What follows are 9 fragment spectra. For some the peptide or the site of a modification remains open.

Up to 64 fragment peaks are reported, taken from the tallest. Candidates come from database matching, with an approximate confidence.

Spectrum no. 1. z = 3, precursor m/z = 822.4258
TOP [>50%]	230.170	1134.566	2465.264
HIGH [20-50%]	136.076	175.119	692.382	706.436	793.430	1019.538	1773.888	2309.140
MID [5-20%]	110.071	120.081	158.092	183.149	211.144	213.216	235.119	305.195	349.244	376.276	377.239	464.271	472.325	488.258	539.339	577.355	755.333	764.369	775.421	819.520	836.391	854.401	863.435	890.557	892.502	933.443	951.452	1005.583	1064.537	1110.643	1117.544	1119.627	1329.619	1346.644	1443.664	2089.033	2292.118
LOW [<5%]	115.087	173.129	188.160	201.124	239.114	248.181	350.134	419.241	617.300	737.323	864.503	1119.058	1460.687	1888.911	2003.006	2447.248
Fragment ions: 175.12 y1, 488.26 y5, 617.30 y6, 764.37 y7, 863.44 y8, 1019.54 y9, 1134.57 y10, 1346.64 y12, 1460.69 y13, 1773.89 y16, 1888.91 y17, 2089.03 y19, 377.24 b1, 464.27 b2, 577.36 b3, 692.38 b4, 793.43 b5, 892.50 b6, 1005.58 b7, 1119.63 b8, 158.09 y1-17, 1117.54 y10-17, 1329.62 y12-17, 1443.66 y13-17, 775.42 b5-18, 349.24 a1, 864.50 a6, 2465.26 precursor, 173.13 int. SL-28, 201.12 int. SL, 120.08 immonium F, 230.17 cleaved tag
Peptide: [TMT6plex]-FSLDTVINPDDRVFEQGGAR (prob. 99%)
Modified residues: a TMT 6/10/11-plex tag on the N-terminus
Precursor mass error: +0.3 ppm

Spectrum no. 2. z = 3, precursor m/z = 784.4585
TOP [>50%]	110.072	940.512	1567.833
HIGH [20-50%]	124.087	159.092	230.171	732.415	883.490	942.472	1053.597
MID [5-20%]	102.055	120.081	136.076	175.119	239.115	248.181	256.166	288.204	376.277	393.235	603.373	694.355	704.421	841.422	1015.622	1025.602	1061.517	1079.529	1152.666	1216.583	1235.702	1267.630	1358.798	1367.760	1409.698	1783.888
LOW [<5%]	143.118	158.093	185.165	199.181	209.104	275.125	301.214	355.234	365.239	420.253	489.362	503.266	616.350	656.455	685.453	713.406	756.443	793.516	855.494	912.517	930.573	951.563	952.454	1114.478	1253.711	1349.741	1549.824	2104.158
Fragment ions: 175.12 y1, 1235.70 y11, 1015.62 b5, 1358.80 b8, 158.09 y1-17, 102.06 immonium E, 120.08 immonium F, 230.17 cleaved tag
Peptide: [TMT6plex]-K[TMT6plex]VVDDTLELTLGSTVFR (prob. 90%)
Modified residues: a TMT 6/10/11-plex tag on the N-terminus and a TMT 6/10/11-plex tag on K1
Precursor mass error: +1.0 ppm

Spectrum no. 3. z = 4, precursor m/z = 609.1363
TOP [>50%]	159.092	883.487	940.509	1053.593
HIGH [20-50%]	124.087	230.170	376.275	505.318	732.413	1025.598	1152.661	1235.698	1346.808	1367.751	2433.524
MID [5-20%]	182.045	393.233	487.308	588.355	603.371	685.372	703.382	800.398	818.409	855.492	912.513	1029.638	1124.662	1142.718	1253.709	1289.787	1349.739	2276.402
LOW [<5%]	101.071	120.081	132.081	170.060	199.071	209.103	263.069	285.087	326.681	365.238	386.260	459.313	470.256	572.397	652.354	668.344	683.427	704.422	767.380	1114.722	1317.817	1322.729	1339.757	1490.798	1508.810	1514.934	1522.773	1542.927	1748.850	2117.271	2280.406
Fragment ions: 376.28 y1, 1317.82 b7, 1029.64 b12^2, 2433.52 precursor, 120.08 immonium F, 230.17 cleaved tag
Peptide: [TMT6plex]-FLILEK[TMT6plex]DNTPAK[TMT6plex]K[TMT6plex] (prob. 45%)

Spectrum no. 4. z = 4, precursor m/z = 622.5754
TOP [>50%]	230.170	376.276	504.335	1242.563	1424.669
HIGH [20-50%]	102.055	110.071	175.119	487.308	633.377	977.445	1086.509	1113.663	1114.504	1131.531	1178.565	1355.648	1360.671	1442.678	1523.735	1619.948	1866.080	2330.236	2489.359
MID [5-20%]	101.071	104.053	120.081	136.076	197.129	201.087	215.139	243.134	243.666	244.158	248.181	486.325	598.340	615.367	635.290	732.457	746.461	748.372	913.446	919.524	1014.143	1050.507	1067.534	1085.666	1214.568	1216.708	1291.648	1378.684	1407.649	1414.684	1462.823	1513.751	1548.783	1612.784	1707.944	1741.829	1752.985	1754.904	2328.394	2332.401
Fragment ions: 376.28 y1, 504.34 y2, 633.38 y3, 746.46 y4, 635.29 b3, 748.37 b4, 977.45 b6, 1114.50 b7, 1242.56 b8, 1355.65 b9, 1442.68 b10, 1612.78 b12, 1741.83 b13, 486.33 y2-18, 487.31 y2-17, 244.16 y2-17^2, 615.37 y3-18, 913.45 b6-64, 1050.51 b7-64, 1178.57 b8-64, 1291.65 b9-64, 1378.68 b10-64, 1424.67 b10-18, 1523.74 b11-18, 1548.78 b12-64, 1086.51 a7, 1214.57 a8, 1414.68 a10, 201.09 int. AE, 215.14 int. EI-28, 243.13 int. EI, 101.07 immonium Q, 102.06 immonium E, 104.05 immonium M, 110.07 immonium H, 230.17 cleaved tag
Peptide: [TMT6plex]-EM[Oxidation]EINDHQLSVAELEQK[TMT6plex] (prob. 99%)
Modified residues: a TMT 6/10/11-plex tag on the N-terminus, oxidation on M2 and a TMT 6/10/11-plex tag on K17
Precursor mass error: -0.1 ppm

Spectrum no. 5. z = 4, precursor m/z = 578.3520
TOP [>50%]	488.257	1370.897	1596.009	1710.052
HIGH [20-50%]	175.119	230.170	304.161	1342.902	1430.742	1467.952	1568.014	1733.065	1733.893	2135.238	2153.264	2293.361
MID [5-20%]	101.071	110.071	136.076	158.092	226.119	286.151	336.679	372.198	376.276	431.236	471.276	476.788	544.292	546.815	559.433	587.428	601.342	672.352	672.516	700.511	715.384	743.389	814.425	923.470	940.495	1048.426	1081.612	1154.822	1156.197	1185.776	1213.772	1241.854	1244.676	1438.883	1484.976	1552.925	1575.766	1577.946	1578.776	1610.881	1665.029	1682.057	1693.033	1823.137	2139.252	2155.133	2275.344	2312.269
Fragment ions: 175.12 y1, 431.24 y5, 488.26 y6, 601.34 y7, 715.38 y8, 940.50 y10, 1610.88 y14, 587.43 b1, 700.51 b2, 1154.82 b4, 1241.85 b5, 1370.90 b6, 1467.95 b7, 1596.01 b8, 1710.05 b9, 1823.14 b10, 158.09 y1-17, 286.15 y3-17, 923.47 y10-17, 1693.03 b9-17, 559.43 a1, 672.52 a2, 1342.90 a6, 1568.01 a8, 1682.06 a9, 226.12 int. PQ, 101.07 immonium Q, 230.17 cleaved tag
Peptide: [TMT6plex]-K[TMT6plex]LPK[TMT6plex]SEPQNLGGAAGR (prob. 99%)
Modified residues: a TMT 6/10/11-plex tag on the N-terminus, a TMT 6/10/11-plex tag on K1 and a TMT 6/10/11-plex tag on K4
Precursor mass error: +0.0 ppm

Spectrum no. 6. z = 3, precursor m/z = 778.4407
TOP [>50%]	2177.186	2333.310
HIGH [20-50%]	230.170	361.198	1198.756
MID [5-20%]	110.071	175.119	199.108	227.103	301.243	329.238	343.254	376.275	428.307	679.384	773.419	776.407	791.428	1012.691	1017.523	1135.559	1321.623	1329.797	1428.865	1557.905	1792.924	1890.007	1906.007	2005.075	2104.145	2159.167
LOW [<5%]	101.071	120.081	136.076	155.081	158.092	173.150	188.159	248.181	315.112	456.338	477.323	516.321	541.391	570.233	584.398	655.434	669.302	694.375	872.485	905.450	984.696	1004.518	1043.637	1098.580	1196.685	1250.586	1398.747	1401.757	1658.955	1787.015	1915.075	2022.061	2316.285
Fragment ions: 175.12 y1, 776.41 y6, 905.45 y7, 1004.52 y8, 1135.56 y9, 1250.59 y10, 1321.62 y11, 1792.92 y13, 1906.01 y14, 2005.08 y15, 329.24 b1, 428.31 b2, 541.39 b3, 655.43 b4, 1012.69 b5, 1198.76 b7, 1329.80 b8, 1428.87 b9, 1557.91 b10, 1658.96 b11, 1787.02 b12, 1915.08 b13, 158.09 y1-17, 301.24 a1, 984.70 a5, 2333.31 precursor, 101.07 immonium Q, 230.17 cleaved tag
Peptide: [TMT6plex]-VVLNK[TMT6plex]ADMVETQQLMR (prob. 99%)
Modified residues: a TMT 6/10/11-plex tag on the N-terminus and a TMT 6/10/11-plex tag on K5
Precursor mass error: -0.4 ppm

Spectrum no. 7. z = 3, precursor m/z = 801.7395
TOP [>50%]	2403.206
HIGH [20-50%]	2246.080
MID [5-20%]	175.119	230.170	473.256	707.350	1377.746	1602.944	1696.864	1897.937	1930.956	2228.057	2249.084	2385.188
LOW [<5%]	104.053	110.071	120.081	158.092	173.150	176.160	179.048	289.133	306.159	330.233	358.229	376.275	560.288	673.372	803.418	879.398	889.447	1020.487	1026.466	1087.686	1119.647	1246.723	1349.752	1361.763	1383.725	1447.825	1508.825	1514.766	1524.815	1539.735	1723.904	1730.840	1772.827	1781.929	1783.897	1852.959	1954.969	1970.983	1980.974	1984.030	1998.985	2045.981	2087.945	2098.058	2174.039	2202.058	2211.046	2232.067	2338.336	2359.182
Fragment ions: 175.12 y1, 306.16 y2, 707.35 y6, 879.40 y8, 1026.47 y9, 1383.73 y10, 1514.77 y11, 1730.84 y13, 1930.96 y15, 2045.98 y16, 358.23 b1, 473.26 b2, 560.29 b3, 673.37 b4, 889.45 b6, 1020.49 b7, 1377.75 b8, 1524.82 b9, 1696.86 b11, 1783.90 b12, 1897.94 b13, 1998.99 b14, 2098.06 b15, 158.09 y1-17, 289.13 y2-17, 1980.97 b14-18, 330.23 a1, 1349.75 a8, 1970.98 a14, 2403.21 precursor, 104.05 immonium M, 120.08 immonium F, 230.17 cleaved tag
Peptide: [TMT6plex]-QDSLESMK[TMT6plex]FGDSNTVMR (prob. 99%)
Modified residues: a TMT 6/10/11-plex tag on the N-terminus and a TMT 6/10/11-plex tag on K8
Precursor mass error: -0.4 ppm

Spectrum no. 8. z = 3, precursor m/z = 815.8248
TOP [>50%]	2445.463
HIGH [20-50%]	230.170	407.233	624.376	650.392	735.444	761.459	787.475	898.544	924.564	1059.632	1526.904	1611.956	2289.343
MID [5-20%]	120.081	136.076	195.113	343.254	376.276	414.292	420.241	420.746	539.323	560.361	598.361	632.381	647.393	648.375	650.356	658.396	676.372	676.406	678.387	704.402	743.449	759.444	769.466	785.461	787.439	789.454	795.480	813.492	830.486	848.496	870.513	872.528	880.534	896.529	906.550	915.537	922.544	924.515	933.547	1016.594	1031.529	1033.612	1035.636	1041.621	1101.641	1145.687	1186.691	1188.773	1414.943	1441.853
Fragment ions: 376.28 y1, 560.36 y3, 647.39 y4, 1188.77 y7, 1414.94 y9, 1016.59 y14^2, 343.25 b1, 414.29 b2, 1031.53 b7, 2445.46 precursor, 230.17 cleaved tag
Peptide: [TMT6plex]-LAMLEEDLLALK[TMT6plex]SPSK[TMT6plex] (prob. 90%)
Modified residues: a TMT 6/10/11-plex tag on the N-terminus, a TMT 6/10/11-plex tag on K12 and a TMT 6/10/11-plex tag on K16
Precursor mass error: -0.3 ppm

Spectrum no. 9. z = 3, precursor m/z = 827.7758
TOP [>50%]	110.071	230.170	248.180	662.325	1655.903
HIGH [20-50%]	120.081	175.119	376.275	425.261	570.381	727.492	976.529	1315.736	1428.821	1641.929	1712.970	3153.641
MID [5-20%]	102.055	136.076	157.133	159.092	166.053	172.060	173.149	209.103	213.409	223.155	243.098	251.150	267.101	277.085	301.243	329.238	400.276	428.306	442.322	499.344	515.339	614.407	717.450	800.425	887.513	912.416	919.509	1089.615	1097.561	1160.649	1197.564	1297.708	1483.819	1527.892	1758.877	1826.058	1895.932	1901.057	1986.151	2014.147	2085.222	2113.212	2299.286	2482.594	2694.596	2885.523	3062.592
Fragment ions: 166.05 y1, 267.10 y2, 1315.74 b8, 1428.82 b9, 1527.89 b10, 1641.93 b11, 1712.97 b12, 1826.06 b13, 102.06 immonium E, 230.17 cleaved tag
Peptide: [TMT6plex]-ALK[TMT6plex]NNSNDIVNAIM[Oxidation]ELTM[Oxidation] (prob. 90%)
Modified residues: a TMT 6/10/11-plex tag on the N-terminus, a TMT 6/10/11-plex tag on K3, oxidation on M14 and oxidation on M18
Precursor mass error: +1.4 ppm

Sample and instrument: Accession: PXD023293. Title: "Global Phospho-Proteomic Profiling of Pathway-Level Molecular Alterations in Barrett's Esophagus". The sample material stems from Homo sapiens. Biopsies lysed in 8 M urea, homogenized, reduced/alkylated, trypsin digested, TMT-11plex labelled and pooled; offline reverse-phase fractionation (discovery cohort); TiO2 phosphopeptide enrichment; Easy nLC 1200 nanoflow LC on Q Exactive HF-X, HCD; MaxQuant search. Proteins were digested with trypsin. Instrument | Q Exactive HF-X. Fragment peaks have been charge-reduced to 1+ wherever their charge could be determined.